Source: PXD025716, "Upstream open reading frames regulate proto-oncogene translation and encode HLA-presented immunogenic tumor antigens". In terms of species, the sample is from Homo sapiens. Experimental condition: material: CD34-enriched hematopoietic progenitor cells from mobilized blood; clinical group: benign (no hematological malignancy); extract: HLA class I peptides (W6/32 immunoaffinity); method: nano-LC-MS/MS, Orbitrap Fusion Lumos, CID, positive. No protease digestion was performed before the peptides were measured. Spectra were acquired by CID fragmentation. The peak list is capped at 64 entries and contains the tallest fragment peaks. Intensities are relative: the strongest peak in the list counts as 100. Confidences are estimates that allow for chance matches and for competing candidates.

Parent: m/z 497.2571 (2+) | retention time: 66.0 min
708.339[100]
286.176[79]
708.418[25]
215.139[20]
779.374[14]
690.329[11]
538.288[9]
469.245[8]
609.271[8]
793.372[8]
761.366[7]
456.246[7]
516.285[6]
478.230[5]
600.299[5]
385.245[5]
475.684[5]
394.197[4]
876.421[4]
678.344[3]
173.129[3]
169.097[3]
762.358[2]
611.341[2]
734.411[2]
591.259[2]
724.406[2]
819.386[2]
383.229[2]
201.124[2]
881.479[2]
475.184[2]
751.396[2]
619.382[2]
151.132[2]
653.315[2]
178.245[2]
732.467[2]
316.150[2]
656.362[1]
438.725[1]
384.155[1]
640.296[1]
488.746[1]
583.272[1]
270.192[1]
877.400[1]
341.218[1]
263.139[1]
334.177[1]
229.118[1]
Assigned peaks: 169.097 is AP internal | 173.129 is a2 | 201.124 is b2 | 215.139 is y2 | 286.176 is y3 | 385.245 is y4 | 478.230 is b4 | 488.746 is parent-NH3++ | 516.285 is y5 | 591.259 is b5-H2O | 609.271 is b5 | 690.329 is b6-H2O | 708.339 is b6 | 761.366 is b7-H2O | 779.374 is b7 | 876.421 is b8
Interpretation: SINYMVAPV (confidence 99%)
Theoretical neutral mass: 992.5001 Da | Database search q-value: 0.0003 | Protein: Syntenin-1 (SDCBP, O00560) | Precursor neutral mass: 992.500 Da